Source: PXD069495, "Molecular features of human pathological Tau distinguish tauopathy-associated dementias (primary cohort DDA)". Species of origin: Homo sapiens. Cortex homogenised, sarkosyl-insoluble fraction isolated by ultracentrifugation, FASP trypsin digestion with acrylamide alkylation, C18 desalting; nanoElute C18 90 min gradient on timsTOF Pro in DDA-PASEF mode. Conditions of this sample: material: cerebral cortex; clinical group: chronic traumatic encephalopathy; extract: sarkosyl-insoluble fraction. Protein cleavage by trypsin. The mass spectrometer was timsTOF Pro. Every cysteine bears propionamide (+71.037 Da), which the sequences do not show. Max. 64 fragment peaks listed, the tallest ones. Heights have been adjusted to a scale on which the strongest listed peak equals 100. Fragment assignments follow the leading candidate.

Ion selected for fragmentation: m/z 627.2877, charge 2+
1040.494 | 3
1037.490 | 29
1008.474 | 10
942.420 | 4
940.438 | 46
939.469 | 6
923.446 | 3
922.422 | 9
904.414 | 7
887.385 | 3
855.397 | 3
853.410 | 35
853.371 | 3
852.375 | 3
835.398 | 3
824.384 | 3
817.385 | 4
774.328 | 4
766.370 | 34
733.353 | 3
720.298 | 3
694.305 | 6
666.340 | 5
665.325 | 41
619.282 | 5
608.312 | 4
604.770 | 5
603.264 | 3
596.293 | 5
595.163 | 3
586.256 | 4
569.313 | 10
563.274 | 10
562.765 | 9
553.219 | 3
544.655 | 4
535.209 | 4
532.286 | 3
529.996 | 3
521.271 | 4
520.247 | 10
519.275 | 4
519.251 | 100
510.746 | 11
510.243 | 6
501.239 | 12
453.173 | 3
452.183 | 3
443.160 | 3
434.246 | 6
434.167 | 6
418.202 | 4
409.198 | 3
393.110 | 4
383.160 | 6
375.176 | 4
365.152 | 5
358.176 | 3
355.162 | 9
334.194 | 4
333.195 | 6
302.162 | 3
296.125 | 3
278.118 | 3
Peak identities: 333.195 [y2+ +WK] | 434.246 [y3+ +T] | 521.271 [y4+ +S] | 608.312 [y5+ +S] | 665.325 [y6+ +G] | 766.370 [y7+ +T] | 853.410 [y8+ +S] | 940.438 [y9+ +S] | 1037.490 [y10+ +P] | 519.251 [y10++] | 562.765 [y11++ +S] | 375.176 [y7-NH3++] | 835.398 [y8-H2O+] | 418.202 [y8-H2O++] | 922.422 [y9-H2O+] | 510.243 [y10-H2O++] | 296.125 [b3-H2O+] | 383.160 [b4-H2O+]
Potential peptides:
1. ESPSSTGSSTWK (very strong, 99%)
Mods: none
Formula: C52H80N14O22
Calculated monoisotopic mass: 1252.5572 Da
Protein: CRACD-like protein (CRACDL, Q6NV74)
Measured neutral mass: 1252.561 Da